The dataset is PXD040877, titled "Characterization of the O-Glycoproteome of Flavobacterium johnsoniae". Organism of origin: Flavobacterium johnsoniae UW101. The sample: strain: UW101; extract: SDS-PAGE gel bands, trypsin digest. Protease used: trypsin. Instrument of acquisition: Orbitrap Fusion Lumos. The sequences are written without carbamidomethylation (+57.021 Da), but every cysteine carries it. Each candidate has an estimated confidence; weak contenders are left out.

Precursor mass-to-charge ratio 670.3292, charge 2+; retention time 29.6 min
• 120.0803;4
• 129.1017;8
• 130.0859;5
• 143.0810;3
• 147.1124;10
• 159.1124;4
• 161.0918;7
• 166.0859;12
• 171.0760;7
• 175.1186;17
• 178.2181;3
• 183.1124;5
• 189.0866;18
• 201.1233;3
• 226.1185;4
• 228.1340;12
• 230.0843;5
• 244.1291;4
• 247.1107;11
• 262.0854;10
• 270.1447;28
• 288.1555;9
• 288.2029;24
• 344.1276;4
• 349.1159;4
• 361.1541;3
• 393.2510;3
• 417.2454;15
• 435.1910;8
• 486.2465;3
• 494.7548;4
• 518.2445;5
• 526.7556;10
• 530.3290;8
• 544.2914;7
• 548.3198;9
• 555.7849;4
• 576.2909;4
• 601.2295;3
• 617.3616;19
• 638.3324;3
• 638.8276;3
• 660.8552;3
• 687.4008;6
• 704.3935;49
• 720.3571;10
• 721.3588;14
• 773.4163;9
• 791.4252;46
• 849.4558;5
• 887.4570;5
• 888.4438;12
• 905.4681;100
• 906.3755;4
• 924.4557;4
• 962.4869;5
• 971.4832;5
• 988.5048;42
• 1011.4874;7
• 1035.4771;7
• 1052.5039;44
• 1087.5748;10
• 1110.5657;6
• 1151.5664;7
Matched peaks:
175.1186	y1 +R
288.2029	y2 +L
417.2454	y3 +E
530.3290	y4 +I
617.3616	y5 +S
704.3935	y6 +S
791.4252	y7 +S
905.4681	y8 +N
1052.5039	y9 +M[+15.9949]
526.7556	y9++
1151.5664	y10 +V
576.2909	y10++
189.0866	b2 +TS
288.1555	b3 +V
435.1910	b4 +M[+15.9949]
773.4163	y7-H2O
887.4570	y8-H2O
888.4438	y8-NH3
988.5048	y9-CH4SO
1035.4771	y9-NH3
494.7548	y9-CH4SO++
518.2445	y9-NH3++
1087.5748	y10-CH4SO
544.2914	y10-CH4SO++
171.0760	b2-H2O
270.1447	b3-H2O
161.0918	a2
638.3324	precursor-CH4SO++
183.1124	SI-H2O internal
201.1233	SI internal
247.1107	VM[+15.9949] internal
262.0854	M[+15.9949]N internal
349.1159	M[+15.9949]NS internal
361.1541	VM[+15.9949]N internal
Assignment: TSVM[+15.9949]NSSSIELR, confident
Calculated monoisotopic mass: 1338.6449 Da; From protein: T9SS type A sorting domain-containing protein (Fjoh_3777, A5FDD4); Order not fixed by the main ion series: T1-S2